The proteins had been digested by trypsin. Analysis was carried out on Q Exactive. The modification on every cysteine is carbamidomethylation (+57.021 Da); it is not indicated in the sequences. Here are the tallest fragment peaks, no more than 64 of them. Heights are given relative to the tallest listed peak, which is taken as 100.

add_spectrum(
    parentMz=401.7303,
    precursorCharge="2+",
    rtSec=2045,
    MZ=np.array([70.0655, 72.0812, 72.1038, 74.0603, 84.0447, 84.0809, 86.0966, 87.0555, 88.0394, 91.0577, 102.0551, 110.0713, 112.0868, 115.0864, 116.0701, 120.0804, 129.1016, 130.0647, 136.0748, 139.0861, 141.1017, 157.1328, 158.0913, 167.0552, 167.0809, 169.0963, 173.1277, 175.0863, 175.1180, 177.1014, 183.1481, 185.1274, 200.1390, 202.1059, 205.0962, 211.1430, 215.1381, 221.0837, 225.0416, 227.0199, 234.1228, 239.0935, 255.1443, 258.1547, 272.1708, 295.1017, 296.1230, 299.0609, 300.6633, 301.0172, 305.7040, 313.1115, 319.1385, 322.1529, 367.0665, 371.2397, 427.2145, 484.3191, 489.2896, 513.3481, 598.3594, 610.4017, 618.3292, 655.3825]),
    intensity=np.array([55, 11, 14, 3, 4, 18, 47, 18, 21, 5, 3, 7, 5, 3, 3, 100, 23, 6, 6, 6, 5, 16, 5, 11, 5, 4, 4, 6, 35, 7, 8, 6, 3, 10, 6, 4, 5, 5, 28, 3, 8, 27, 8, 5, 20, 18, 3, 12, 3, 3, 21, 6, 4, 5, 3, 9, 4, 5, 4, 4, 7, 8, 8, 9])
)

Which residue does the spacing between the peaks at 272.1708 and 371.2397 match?
With a residue mass of 99.0684, valine (V) matches the gap of 99.0689.

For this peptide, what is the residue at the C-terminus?
Arginine, written R.

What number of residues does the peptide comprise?
Number of residues: 7.

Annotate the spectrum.
* 70.07 = immonium P
* 72.08 = immonium V
* 86.10 = immonium L/I
* 87.06 = immonium N
* 112.09 = immonium R-NH3
* 120.08 = immonium F
* 158.09 = y1-NH3
* 175.12 = y1
* 177.10 = a2
* 205.10 = b2
* 255.14 = y2-NH3
* 272.17 = y2
* 319.14 = b3
* 371.24 = y3
* 484.32 = y4
* 598.36 = y5
* 655.38 = y6

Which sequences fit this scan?
1) FGNLVPR	0.99